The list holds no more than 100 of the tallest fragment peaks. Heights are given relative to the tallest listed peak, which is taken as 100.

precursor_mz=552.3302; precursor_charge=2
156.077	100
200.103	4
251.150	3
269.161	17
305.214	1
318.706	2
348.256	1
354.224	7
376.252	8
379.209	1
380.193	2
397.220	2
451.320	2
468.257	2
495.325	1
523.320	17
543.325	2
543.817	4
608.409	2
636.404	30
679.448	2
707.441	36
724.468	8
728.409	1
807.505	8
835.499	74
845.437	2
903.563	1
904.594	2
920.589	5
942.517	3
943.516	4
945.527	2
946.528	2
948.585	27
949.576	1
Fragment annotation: 156.077 -> y1 +H | 269.161 -> y2 +I | 397.220 -> y3 +Q | 468.257 -> y4 +A | 728.409 -> y6 +FL | 376.252 -> b1 +(+304.21)-A | 523.320 -> b2 +F | 636.404 -> b3 +L | 707.441 -> b4 +A | 835.499 -> b5 +Q | 948.585 -> b6 +I | 251.150 -> y2-H2O | 379.209 -> y3-H2O | 380.193 -> y3-NH3 | 348.256 -> a1 | 495.325 -> a2 | 608.409 -> a3 | 679.448 -> a4 | 807.505 -> a5 | 920.589 -> a6 | 543.325 -> p-H2O^2 | 543.817 -> p-NH3^2 | 200.103 -> internal AQ | 305.214 -> whole tag
Putative peptide: (+304.21)-AFLAQIH - confident
Mods: a TMTpro tag on the N-terminus
Elemental formula: C46[13C]7H83N11[15N]2O12
Monoisotopic mass: 1102.6460 Da
Error: -0.1 ppm
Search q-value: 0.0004
Protein: Dystrobrevin alpha (Dtna, Q9D2N4)
Position in protein: 672-678
Neutral mass: 1102.646 Da
Stretches of unproven order: none

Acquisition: The sample is from Mus musculus. Recorded for this sample: extract: streptavidin-enriched biotinylated proteins; fraction: fraction 9. Proteins were digested with trypsin. MS/MS fragmentation: HCD.